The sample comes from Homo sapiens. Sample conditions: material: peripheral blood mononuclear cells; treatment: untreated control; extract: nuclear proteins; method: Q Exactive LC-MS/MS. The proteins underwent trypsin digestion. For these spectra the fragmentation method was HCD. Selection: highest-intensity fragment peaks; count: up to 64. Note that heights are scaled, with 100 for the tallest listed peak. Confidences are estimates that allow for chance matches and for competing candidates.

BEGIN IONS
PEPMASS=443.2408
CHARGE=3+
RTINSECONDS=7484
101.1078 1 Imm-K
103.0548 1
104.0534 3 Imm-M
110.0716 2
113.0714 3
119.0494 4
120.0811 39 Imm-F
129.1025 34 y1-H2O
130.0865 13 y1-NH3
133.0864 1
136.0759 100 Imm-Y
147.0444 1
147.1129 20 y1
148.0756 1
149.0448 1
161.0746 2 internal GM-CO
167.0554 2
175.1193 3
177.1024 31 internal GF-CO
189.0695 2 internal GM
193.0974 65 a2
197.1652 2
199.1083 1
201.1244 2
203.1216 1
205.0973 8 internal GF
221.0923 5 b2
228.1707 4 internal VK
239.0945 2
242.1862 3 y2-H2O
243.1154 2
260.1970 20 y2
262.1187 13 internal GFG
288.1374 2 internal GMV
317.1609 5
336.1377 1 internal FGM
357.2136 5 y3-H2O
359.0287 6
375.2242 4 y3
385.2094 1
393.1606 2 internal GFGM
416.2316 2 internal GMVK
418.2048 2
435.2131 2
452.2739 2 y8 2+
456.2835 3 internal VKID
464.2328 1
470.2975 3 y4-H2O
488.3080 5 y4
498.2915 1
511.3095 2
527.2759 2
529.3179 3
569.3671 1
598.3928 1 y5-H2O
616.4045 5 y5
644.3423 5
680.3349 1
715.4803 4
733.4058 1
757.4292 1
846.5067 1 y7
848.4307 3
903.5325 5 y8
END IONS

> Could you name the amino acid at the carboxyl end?
Lysine (K).

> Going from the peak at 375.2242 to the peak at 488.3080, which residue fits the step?
gap=113.0838; residue=leucine or isoleucine (L/I); residue mass=113.0841

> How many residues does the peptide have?
12 residues long.

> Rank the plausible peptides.
GYGFGMVKIDLK, very high, 99%

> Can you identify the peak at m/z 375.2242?
mz=375.2242; ion=y3; description=the last 3 residues (DLK), charge 1+

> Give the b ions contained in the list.
b2.

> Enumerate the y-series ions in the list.
y1, y2, y3, y4, y5, y7 and y8.

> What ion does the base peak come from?
m/z 136.0759: Imm-Y, the immonium ion of tyrosine.